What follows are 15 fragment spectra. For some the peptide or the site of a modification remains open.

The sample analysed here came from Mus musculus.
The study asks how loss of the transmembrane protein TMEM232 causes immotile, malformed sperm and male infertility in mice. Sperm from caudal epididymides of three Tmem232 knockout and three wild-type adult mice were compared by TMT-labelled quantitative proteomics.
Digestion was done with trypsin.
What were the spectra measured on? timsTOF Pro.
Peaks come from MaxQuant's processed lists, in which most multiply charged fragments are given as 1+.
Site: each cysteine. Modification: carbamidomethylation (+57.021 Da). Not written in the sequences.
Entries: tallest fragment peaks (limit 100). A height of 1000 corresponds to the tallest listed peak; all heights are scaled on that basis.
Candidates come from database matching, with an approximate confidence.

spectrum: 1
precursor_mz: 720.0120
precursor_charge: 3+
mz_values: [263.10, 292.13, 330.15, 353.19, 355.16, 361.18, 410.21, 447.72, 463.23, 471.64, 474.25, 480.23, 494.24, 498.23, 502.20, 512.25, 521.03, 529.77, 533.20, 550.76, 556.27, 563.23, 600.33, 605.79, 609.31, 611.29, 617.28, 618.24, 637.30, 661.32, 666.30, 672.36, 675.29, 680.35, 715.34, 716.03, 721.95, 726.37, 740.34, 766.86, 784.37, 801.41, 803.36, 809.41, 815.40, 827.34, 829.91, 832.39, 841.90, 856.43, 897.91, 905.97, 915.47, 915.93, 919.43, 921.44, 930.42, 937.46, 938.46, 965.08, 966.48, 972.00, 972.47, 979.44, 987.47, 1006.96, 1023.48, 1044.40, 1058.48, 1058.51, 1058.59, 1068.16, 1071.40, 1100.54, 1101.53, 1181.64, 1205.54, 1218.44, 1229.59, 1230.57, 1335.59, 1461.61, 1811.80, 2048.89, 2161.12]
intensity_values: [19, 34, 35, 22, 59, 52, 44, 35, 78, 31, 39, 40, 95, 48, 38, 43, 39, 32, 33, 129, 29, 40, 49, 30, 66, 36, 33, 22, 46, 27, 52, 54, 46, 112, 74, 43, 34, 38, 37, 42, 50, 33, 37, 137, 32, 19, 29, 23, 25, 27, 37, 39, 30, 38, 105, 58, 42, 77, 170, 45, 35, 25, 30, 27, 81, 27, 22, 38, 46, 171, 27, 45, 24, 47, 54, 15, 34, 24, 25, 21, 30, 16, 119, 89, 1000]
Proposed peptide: GEKEAAGTTAAAGTGGTTEQPPR [0.60]
Peak identities: b12 (1058.51) | y11++ (550.76) | b11++ (494.24) | b11 (987.47) | y9-NH3++ (463.23) | y5-NH3 (609.31) | y11 (1100.54) | b15++ (637.30) | b18++ (766.86) | b12++ (529.77)

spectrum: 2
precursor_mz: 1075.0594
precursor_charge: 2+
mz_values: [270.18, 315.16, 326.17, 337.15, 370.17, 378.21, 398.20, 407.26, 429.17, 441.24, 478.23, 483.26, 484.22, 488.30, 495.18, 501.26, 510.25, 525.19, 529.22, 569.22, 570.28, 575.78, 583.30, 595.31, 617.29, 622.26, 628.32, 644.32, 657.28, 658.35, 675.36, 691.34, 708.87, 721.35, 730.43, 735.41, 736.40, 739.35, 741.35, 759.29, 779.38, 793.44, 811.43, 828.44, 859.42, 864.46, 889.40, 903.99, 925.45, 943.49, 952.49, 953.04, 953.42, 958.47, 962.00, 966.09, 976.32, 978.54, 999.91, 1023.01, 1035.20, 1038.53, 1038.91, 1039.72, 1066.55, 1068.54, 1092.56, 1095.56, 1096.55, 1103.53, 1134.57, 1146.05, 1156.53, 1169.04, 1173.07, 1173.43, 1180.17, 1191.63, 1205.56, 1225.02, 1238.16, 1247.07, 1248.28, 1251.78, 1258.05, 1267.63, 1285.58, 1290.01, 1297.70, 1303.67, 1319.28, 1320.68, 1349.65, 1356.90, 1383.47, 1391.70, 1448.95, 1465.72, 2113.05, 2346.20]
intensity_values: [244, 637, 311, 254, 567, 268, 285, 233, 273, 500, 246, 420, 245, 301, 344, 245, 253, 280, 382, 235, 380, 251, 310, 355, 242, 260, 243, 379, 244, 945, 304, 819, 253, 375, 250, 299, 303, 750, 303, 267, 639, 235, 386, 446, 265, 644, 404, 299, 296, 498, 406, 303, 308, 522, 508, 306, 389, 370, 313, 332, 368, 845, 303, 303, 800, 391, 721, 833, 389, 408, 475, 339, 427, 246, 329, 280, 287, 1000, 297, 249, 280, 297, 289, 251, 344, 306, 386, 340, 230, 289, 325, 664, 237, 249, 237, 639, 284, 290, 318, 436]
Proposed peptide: INSVSSGLAEVDLETFLQAR [0.90]
Calculated mass: 2148.1063 Da
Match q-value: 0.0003
Peak identities: y10 (1191.63) | parent-NH3++ (1066.55) | y9 (1092.56) | y11 (1320.68) | y12 (1391.70) | b3 (315.16) | b10 (958.47) | y18-H2O++ (952.49) | b9-H2O (811.43) | b6-H2O (570.28) | b13-H2O (1267.63) | y6 (735.41) | b5 (501.26)

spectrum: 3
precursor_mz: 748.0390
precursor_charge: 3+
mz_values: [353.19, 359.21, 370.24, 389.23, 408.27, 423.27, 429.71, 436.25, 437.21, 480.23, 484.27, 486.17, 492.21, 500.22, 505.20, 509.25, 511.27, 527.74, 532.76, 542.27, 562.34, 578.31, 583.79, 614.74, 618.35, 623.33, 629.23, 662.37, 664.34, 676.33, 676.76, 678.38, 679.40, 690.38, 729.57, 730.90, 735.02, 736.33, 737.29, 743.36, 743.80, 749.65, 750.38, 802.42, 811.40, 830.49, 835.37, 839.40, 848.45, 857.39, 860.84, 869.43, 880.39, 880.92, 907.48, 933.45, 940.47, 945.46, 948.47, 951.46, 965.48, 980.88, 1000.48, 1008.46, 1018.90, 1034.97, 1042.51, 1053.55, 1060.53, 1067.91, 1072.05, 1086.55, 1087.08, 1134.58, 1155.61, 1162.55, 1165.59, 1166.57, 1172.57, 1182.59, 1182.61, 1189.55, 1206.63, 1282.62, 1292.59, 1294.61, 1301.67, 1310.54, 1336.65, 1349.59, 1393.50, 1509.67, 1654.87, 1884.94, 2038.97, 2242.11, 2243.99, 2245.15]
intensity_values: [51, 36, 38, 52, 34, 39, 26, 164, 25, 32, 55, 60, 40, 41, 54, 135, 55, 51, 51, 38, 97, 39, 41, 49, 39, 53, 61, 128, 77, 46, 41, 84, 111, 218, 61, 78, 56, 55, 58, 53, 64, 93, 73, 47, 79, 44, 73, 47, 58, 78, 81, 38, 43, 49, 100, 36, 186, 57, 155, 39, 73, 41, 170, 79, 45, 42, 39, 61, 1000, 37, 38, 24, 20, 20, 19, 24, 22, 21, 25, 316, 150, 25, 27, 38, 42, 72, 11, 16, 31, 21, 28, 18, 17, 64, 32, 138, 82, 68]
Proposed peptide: NKPPQLPMFEPDSAEPIFGK [0.90]
Calculated mass: 2241.1140 Da
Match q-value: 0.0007
Peak identities: y10 (1060.53) | b10 (1182.59) | y6 (690.38) | y18++ (1000.48) | internal-PPQL (436.25) | parent (2242.11) | b6 (678.38) | internal-PPQLPM (664.34) | y17-H2O (1884.94) | b9 (1053.55) | y8 (848.45) | y9-H2O (945.46) | b16-H2O++ (880.92) | y15++ (839.40) | y10-H2O (1042.51) | b18 (2038.97) | y12 (1336.65) | y11 (1189.55) | b10-NH3 (1165.59)

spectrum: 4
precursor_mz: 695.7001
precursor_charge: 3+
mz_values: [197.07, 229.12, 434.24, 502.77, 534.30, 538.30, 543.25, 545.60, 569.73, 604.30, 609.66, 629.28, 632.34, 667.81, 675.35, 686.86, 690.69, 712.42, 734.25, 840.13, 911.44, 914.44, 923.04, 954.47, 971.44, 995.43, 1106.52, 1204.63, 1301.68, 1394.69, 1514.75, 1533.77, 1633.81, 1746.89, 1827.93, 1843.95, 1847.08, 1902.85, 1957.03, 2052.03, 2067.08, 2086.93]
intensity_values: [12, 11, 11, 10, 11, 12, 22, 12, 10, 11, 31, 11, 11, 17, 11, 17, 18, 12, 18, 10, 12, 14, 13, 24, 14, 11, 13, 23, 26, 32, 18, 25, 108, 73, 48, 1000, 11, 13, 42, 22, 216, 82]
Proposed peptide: QLPLTCAPHLNEQTPLPR [0.90]
Calculated mass: 2084.0837 Da
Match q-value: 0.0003
Peak identities: y16 (1843.95) | y14 (1633.81) | y15 (1746.89) | y17 (1957.03) | y11 (1301.68) | y10 (1204.63) | y13-H2O (1514.75) | y12++ (686.86) | y9++ (534.30)

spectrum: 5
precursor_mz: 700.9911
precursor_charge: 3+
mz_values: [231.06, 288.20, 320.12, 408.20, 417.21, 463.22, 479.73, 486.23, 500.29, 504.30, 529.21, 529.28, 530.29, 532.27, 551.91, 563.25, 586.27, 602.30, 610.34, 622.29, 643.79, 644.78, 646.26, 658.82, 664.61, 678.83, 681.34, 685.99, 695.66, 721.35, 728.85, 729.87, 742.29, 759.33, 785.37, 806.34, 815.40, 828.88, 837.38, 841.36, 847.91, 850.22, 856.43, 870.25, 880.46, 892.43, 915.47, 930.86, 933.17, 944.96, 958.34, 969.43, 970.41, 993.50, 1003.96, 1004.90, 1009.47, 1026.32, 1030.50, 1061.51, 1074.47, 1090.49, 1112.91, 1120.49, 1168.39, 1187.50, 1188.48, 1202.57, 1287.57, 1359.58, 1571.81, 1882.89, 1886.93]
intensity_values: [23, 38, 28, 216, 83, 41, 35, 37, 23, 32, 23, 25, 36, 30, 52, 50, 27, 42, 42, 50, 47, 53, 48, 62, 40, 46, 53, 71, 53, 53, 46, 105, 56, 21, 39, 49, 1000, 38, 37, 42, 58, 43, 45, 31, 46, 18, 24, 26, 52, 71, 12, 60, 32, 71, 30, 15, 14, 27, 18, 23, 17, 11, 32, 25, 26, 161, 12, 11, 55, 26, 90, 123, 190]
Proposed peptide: SMNLRPEEDDVPWEDLR [0.90]
Calculated mass: 2099.9582 Da
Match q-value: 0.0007
Peak identities: y6 (815.40) | y6++ (408.20) | b10 (1187.50) | y15 (1882.89) | b11++ (643.79) | b5 (602.30) | b14-NH3++ (841.36) | y2 (288.20) | y4 (532.27)

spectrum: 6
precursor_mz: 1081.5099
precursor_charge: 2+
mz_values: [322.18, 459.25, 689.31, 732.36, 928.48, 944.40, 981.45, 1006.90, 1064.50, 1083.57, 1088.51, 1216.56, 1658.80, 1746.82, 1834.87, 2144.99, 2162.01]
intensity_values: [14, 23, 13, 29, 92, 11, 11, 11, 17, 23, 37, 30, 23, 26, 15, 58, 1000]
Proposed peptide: LSESSGQGSIQCPVCLHFR [0.99]
Calculated mass: 2161.0045 Da
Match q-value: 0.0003
Peak identities: parent (2162.01) | y7 (928.48) | y8 (1088.51) | y9 (1216.56) | y5 (732.36) | y14 (1658.80) | y3 (459.25) | y2 (322.18) | b7 (689.31) | y17++ (981.45)

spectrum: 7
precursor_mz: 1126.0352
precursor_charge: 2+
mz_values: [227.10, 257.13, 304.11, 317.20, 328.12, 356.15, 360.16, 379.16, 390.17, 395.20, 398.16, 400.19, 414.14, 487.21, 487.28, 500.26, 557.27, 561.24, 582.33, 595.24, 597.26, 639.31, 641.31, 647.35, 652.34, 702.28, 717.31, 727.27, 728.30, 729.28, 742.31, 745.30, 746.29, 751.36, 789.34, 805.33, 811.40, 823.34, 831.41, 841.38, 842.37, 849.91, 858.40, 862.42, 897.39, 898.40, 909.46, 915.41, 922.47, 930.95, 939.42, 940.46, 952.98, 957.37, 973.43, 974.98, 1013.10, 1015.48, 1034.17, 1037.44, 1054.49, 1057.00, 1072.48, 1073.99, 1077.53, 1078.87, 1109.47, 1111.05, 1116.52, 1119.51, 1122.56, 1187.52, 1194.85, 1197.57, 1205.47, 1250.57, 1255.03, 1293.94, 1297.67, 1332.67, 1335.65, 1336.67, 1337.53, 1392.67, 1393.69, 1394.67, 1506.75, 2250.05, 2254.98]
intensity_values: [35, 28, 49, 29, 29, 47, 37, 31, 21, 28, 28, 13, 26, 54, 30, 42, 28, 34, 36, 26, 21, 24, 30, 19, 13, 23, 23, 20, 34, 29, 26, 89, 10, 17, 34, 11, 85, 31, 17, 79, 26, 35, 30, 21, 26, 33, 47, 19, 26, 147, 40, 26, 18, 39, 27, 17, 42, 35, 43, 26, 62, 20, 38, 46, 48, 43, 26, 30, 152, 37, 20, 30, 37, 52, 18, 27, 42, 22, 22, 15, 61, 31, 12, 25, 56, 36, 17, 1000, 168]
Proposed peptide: AEGAASREAPAPLDVAGGEDDPR [0.60]
Peak identities: y7 (745.30) | b6 (487.21) | y9-NH3 (898.40) | b14 (1336.67) | b10 (940.46) | y9 (915.41) | b16 (1506.75) | b5 (400.19)

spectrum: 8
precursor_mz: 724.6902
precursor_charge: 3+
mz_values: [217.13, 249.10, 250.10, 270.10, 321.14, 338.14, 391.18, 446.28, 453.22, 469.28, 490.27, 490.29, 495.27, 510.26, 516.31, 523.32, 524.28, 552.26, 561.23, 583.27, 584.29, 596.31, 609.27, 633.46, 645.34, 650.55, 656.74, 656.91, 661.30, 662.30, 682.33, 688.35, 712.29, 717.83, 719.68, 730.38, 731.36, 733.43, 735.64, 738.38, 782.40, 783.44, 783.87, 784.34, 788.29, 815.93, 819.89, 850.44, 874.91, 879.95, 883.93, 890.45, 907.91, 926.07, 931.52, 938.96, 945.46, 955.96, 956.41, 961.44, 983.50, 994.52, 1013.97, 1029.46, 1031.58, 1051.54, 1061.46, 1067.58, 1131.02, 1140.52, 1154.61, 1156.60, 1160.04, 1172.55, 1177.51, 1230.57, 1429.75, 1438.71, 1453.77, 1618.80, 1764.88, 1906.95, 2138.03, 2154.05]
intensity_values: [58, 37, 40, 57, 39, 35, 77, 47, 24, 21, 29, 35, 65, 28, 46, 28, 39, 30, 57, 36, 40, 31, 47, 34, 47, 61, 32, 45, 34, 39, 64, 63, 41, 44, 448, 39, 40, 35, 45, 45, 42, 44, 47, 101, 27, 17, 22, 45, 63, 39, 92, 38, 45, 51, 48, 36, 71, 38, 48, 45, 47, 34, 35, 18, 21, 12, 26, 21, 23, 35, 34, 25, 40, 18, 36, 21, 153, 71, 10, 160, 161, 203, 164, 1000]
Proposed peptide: QHAAFGMFQSHNINVTLEK [0.90]
Calculated mass: 2171.0582 Da
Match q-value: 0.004
Peak identities: y17 (1906.95) | y15 (1764.88) | y12 (1429.75) | y17-NH3++ (945.46) | b2-NH3 (249.10) | y4 (490.29) | y10 (1154.61) | y9 (1067.58)

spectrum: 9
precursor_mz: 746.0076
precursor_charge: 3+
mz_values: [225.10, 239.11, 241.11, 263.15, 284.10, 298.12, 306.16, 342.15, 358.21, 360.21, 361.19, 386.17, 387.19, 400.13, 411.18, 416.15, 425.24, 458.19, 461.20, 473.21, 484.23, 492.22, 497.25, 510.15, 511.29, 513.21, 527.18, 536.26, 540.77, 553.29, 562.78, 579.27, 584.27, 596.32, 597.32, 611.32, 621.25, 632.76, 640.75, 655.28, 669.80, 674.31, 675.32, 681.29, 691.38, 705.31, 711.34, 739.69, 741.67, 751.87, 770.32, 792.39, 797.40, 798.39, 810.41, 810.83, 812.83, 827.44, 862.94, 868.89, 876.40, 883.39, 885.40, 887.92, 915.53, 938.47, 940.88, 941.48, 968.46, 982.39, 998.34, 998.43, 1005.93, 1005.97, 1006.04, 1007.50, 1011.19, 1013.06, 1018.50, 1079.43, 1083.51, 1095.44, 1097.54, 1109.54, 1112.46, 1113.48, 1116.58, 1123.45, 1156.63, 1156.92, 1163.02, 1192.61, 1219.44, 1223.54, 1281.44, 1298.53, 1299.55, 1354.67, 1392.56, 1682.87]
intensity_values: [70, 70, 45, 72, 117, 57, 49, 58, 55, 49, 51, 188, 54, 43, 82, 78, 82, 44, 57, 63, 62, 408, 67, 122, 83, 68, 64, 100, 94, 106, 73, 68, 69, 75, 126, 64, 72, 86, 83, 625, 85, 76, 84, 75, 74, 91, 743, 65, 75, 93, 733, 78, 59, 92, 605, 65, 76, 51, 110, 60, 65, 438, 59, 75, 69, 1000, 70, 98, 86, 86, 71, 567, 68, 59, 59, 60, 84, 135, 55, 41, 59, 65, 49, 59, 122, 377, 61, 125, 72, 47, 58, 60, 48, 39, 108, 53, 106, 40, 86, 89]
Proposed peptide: THFPLDVQWNDLDYMDAR [0.99]
Calculated mass: 2235.0055 Da
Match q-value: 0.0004
Peak identities: b8 (938.47) | b6 (711.34) | y6 (770.32) | y5 (655.28) | b7 (810.41) | y8 (998.43) | y7 (883.39) | y4 (492.22) | y9 (1112.46) | internal-PLDV (425.24) | b5 (596.32) | b9++ (562.78) | y9-NH3 (1095.44) | y14-NH3++ (868.89) | internal-FPL (358.21) | y10 (1298.53) | y3 (361.19)

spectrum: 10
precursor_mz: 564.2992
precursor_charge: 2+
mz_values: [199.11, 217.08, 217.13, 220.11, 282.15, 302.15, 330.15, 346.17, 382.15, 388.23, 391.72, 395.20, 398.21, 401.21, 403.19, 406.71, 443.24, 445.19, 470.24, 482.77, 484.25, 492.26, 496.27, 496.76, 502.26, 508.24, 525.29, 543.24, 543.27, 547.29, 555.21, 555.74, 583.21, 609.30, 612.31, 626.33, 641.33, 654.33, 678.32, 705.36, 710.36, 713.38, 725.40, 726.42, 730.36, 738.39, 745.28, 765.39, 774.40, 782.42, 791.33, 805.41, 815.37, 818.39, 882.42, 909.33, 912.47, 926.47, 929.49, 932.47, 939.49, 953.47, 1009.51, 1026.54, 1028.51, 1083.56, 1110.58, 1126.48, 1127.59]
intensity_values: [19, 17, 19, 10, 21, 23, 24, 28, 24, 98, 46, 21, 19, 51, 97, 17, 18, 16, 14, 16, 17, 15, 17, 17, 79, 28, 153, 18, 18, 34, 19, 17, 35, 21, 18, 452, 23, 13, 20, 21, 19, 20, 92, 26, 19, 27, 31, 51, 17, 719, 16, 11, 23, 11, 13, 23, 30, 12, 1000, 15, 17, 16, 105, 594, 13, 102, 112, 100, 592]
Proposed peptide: TPFGVTHVNR [0.99]
Calculated mass: 1126.5883 Da
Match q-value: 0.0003
Peak identities: y8 (929.49) | y7 (782.42) | y9 (1026.54) | parent (1127.59) | y5 (626.33) | y4 (525.29) | y9-NH3 (1009.51) | y3 (388.23) | b4 (403.19) | y6 (725.40) | b5 (502.26) | y7-NH3 (765.39) | internal-PFGV (401.21) | y7++ (391.72) | y8-NH3 (912.47) | b3 (346.17) | internal-PFG (302.15) | y5-NH3 (609.30) | internal-GVTH (395.20) | b2 (199.11) | b5-H2O (484.25) | b9 (953.47)

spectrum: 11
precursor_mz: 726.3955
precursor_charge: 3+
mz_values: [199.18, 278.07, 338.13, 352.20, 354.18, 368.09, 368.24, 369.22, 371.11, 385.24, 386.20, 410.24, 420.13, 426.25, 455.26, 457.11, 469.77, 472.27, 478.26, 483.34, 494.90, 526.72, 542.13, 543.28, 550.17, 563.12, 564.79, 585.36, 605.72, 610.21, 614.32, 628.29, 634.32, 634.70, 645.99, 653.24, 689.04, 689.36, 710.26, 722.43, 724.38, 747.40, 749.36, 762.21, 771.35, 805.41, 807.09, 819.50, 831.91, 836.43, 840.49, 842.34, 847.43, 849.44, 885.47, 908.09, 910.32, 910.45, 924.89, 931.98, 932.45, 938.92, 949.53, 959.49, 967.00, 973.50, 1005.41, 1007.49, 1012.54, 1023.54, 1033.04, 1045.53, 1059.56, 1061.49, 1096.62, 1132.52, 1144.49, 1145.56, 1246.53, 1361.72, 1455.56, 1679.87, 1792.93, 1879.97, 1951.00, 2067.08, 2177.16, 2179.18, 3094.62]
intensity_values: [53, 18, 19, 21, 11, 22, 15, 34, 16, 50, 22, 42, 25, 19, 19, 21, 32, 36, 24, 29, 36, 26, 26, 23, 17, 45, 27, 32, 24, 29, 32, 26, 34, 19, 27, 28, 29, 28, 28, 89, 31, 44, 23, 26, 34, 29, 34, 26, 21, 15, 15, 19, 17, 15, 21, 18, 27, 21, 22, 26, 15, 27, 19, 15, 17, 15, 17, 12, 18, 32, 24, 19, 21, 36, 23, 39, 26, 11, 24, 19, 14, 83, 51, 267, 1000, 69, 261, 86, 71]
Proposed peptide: IIASLADRPYEEPPQKPPR [0.99]
Calculated mass: 2176.1641 Da
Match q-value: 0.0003
Peak identities: y17 (1951.00) | y16 (1879.97) | parent (2177.16) | y6 (722.43) | y14 (1679.87) | a2 (199.18) | y15 (1792.93) | b4 (385.24) | y12++ (747.40) | y7++ (410.24) | y3 (369.22) | y18-H2O++ (1023.54) | y7 (819.50) | y16-NH3++ (931.98) | b15-H2O++ (831.91) | y9-H2O (1059.56) | y3-NH3 (352.20) | y17-H2O++ (967.00) | b8 (840.49)

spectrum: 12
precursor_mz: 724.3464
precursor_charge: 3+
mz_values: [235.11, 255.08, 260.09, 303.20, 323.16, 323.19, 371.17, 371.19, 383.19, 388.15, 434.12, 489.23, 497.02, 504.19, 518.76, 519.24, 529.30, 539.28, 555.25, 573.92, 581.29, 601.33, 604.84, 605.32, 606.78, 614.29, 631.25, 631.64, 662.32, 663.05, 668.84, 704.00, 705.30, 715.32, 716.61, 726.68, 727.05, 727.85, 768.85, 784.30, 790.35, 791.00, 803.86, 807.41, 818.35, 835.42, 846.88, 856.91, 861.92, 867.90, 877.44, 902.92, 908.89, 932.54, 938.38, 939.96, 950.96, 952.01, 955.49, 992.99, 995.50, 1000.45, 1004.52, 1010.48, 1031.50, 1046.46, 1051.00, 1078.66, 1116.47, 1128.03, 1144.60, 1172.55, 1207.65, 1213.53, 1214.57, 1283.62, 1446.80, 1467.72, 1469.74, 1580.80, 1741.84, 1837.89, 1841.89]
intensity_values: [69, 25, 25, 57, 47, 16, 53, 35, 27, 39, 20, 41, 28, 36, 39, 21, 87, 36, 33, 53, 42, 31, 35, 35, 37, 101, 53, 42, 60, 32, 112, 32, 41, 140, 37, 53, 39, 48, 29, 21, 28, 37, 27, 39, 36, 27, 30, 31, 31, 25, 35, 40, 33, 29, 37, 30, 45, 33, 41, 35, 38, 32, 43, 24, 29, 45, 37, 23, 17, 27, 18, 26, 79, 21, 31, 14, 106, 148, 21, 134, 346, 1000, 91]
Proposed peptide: ADFPCLMEPERQPAPEVGK [0.90]
Calculated mass: 2170.0187 Da
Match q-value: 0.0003
Peak identities: y16 (1837.89) | y13 (1467.72) | y14 (1580.80) | y12++ (668.84) | y5 (529.30) | y11 (1207.65) | y17+++ (662.32) | y3 (303.20) | internal-PCLME (631.25) | y17++ (992.99) | y15-H2O++ (861.92) | internal-PEVG (383.19)

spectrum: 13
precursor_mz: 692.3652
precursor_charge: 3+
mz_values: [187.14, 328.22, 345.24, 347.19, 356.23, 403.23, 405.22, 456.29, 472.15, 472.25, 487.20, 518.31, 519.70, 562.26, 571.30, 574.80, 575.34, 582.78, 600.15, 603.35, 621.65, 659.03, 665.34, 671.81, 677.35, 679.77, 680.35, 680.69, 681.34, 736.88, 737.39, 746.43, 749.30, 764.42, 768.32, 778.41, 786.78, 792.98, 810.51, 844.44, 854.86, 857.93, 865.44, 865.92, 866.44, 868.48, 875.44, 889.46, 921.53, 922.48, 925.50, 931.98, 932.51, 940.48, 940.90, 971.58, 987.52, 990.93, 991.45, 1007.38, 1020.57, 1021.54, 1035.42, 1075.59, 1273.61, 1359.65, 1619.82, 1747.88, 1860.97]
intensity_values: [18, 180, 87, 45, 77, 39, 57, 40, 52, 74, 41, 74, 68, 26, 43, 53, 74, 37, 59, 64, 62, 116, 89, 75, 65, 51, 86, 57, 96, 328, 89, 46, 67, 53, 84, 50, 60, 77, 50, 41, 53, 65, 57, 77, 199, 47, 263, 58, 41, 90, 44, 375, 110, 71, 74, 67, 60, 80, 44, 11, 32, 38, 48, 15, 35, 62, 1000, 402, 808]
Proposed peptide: TLLQFLSDHFQDIQTLR [0.90]
Calculated mass: 2074.0847 Da
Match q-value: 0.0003
Peak identities: y13 (1619.82) | y15 (1860.97) | y14 (1747.88) | y12++ (736.88) | b3 (328.22) | y15-NH3++ (922.48) | y11++ (680.35) | y14-NH3++ (865.92) | y11-NH3++ (671.81) | b5 (603.35) | y11 (1359.65) | y16++ (987.52) | y14-H2O++ (865.44) | b4 (456.29)

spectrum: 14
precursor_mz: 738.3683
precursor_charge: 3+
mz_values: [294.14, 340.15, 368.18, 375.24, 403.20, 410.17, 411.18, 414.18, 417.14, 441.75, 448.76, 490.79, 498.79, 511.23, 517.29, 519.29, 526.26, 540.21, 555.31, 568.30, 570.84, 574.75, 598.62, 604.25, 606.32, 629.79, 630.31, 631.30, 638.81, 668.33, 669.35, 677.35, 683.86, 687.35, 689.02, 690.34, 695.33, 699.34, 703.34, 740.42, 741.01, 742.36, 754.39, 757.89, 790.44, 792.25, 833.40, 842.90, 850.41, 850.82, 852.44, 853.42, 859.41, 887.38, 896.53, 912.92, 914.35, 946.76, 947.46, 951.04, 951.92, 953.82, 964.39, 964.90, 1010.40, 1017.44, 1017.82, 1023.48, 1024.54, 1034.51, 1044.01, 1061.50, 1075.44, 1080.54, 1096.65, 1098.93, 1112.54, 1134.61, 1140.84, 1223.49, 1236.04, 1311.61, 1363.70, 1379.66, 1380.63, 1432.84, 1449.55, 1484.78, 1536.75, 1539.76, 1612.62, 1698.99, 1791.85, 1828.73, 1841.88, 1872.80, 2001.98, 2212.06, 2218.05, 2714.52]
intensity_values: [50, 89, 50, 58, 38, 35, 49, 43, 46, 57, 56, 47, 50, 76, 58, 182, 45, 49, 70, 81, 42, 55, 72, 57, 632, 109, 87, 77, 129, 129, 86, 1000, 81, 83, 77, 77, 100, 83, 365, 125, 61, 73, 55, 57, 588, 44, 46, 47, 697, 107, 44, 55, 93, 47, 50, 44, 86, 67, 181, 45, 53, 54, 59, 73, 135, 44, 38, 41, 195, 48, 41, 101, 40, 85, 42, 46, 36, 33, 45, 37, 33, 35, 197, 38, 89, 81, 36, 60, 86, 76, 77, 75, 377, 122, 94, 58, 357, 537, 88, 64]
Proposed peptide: KATCELFPNQSFLASGSSIR [0.99]
Calculated mass: 2212.0947 Da
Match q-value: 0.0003
Peak identities: y7 (677.35) | b7 (850.41) | y6 (606.32) | y8 (790.44) | b6 (703.34) | y13 (1363.70) | y10 (1024.54) | y5 (519.29) | b8 (947.46) | b11++ (638.81) | b11-H2O++ (629.79) | b9 (1061.50) | b13 (1536.75) | internal-PNQSFL (687.35) | y11-NH3++ (568.30) | y3 (375.24) | b7-NH3 (833.40)

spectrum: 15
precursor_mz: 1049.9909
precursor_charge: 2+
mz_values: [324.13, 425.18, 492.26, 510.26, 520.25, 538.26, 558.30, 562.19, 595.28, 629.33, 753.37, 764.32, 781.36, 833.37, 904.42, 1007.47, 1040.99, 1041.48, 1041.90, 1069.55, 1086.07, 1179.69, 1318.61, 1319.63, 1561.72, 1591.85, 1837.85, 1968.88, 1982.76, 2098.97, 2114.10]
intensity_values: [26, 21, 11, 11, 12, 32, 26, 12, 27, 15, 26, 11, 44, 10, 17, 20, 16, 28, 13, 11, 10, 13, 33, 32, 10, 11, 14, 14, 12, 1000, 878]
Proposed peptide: HGETLGWPEYNWAPNTAR [0.90]
Calculated mass: 2097.9657 Da
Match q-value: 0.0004
Peak identities: parent (2098.97) | b7 (781.36) | y11 (1318.61) | b5 (538.26) | parent-NH3++ (1041.48) | b6 (595.28) | b3 (324.13) | y5 (558.30) | b4 (425.18) | b9 (1007.47) | parent-H2O++ (1040.99) | y6 (629.33) | b5-H2O (520.25) | y13 (1561.72)